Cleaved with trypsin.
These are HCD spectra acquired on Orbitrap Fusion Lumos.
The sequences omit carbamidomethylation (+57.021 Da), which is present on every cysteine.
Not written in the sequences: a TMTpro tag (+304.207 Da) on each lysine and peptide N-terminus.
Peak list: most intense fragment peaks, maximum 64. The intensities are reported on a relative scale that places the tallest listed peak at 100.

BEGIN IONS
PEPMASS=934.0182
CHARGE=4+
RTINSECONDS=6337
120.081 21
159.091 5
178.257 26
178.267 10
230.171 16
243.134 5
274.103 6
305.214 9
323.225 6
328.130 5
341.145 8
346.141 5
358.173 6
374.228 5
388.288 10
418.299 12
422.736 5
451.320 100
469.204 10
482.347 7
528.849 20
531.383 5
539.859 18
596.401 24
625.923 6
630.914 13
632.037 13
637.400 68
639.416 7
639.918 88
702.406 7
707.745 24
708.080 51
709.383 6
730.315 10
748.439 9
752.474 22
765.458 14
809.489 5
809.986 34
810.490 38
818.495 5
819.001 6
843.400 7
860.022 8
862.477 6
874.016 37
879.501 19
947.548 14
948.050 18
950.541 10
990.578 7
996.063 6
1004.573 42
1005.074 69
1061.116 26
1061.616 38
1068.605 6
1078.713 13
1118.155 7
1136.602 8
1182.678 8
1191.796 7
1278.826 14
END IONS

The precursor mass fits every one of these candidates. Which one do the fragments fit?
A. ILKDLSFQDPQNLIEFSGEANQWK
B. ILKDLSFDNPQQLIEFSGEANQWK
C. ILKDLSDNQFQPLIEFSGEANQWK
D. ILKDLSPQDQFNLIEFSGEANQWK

D, peptide ILKDLSPQDQFNLIEFSGEANQWK. The number of matched b and y ions is 18 for A, 17 for B, 18 for C and 21 for D.

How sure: very high, 99%
Ion assignments: y1 = 451.320, y2 = 637.400, y3 = 765.458, y4 = 879.501, y5 = 950.541, y7 = 1136.602, b1 = 418.299, b2 = 531.383, b3^2+ = 482.347, b4 = 1078.713, b4^2+ = 539.859, b5 = 1191.796, b5^2+ = 596.401, b6 = 1278.826, b6^2+ = 639.918, b8^2+ = 752.474, b9^2+ = 809.986, b10^2+ = 874.016, b11^2+ = 947.548, b12^2+ = 1004.573, b13^2+ = 1061.116, y3-17 = 748.439, y4-17 = 862.477, b6-18^2+ = 630.914, b12-17^2+ = 996.063, int(IE) = 243.134, int(SGE) = 274.103, int(PQD) = 341.145, int(PQDQ) = 469.204, int(PQDQFN) = 730.315, immonium F = 120.081, immonium W = 159.091, cleaved tag = 305.214, b9^2+ iso1 = 810.490, b11^2+ iso1 = 948.050, b12^2+ iso1 = 1005.074, b13^2+ iso1 = 1061.616